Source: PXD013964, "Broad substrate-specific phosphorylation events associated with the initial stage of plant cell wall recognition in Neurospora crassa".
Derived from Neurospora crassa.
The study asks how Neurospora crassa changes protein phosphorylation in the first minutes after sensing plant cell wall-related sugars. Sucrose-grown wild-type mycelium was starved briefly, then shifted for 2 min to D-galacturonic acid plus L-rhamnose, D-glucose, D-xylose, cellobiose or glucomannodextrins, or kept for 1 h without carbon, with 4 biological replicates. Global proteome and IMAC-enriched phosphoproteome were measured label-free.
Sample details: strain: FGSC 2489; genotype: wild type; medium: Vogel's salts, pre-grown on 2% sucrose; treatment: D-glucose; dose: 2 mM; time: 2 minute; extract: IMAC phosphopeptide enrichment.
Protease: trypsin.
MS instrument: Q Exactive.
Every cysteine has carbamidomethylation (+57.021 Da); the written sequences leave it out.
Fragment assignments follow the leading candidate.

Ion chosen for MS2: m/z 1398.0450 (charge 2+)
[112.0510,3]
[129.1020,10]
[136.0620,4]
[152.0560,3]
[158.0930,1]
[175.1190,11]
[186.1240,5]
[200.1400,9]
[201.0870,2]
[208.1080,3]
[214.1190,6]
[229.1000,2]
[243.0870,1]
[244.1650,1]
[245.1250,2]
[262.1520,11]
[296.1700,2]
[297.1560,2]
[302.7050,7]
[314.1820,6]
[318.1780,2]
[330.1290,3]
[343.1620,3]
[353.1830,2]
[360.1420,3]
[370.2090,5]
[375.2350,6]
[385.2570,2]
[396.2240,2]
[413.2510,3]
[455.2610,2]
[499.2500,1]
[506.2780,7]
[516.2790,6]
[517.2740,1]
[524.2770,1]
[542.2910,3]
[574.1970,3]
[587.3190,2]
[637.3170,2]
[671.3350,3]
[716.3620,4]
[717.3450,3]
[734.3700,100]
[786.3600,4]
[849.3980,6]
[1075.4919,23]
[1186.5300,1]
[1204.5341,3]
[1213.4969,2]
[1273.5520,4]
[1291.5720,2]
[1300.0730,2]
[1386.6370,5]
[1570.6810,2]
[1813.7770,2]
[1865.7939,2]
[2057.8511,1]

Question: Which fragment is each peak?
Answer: y1-NH3 (158.0930) | y1 (175.1190) | int. NV-CO (186.1240) | b2 (200.1400) | int. NV (214.1190) | int. PM (229.1000) | y2-NH3 (245.1250) | y2 (262.1520) | b3-H2O (296.1700) | b3-NH3 (297.1560) | b3 (314.1820) | int. NVE (343.1620) | int. PMM (360.1420) | y3 (375.2350) | a4 (385.2570) | b4-NH3 (396.2240) | b4 (413.2510) | y4 (506.2780) | b5-H2O (524.2770) | b5 (542.2910) | y5 (637.3170) | b6 (671.3350) | y6-H2O (716.3620) | y6-NH3 (717.3450) | y6 (734.3700) | b7 (786.3600) | y7 (849.3980) | y9 (1075.4919) | y10-H2O (1186.5300) | y10 (1204.5341) | b11-H3PO4 (1213.4969) | y11-H3PO4 (1273.5520) | y12-H3PO4 (1386.6370)

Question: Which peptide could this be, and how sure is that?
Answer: AKNVEEDNES(+79.97)DLS(+79.97)EPEDPMMLSR (confidence 0.99)

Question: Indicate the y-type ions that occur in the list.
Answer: y1, y2, y3, y4, y5, y6, y7, y9 and y10.

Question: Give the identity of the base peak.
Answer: The ion y6 accounts for m/z 734.3700: the last 6 residues (PMMLSR), charge 1+.

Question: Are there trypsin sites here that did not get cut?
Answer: Number missed: 1, directly after K2.

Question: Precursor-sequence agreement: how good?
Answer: Calc. m/z 1398.0449, error +0.1 ppm.